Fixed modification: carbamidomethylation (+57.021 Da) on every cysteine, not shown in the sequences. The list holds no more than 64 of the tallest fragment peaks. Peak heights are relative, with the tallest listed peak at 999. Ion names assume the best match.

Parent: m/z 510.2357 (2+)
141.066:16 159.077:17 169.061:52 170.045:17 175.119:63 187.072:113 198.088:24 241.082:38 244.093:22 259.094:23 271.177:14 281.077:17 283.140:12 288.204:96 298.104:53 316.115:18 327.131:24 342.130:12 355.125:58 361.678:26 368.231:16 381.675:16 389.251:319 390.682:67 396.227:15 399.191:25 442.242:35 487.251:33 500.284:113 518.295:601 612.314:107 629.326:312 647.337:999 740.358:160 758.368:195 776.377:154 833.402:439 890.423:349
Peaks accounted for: 159.077 [a2], 169.061 [b2-H2O], 175.119 [y1], 187.072 [b2], 241.082 [EE-H2O internal], 244.093 [b3], 259.094 [EE internal], 271.177 [y2-NH3], 288.204 [y2], 298.104 [GEE-H2O internal], 316.115 [GEE internal], 355.125 [b4-H2O], 389.251 [y3], 500.284 [y4-H2O], 518.295 [y4], 629.326 [y5-H2O], 647.337 [y5], 758.368 [y6-H2O], 776.377 [y6], 833.402 [y7], 890.423 [y8]
Peptide: EGGEEETLR
Reliability: 99%
Other candidates: none in contention
Modified residues: none; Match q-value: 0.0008; Protein: Unconventional myosin-Ic (MYO1C, O00159); Position in protein: 245-253; Residues the ladder does not order: none

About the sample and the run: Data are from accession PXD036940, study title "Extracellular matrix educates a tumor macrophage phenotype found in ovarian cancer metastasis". Derived from Homo sapiens. Conditions of this sample: clinical group: ovarian cancer metastasis; extract: ECM enrichment, urea solubilization, trypsin digest. The sample was digested using trypsin. Spectrometer: Q Exactive.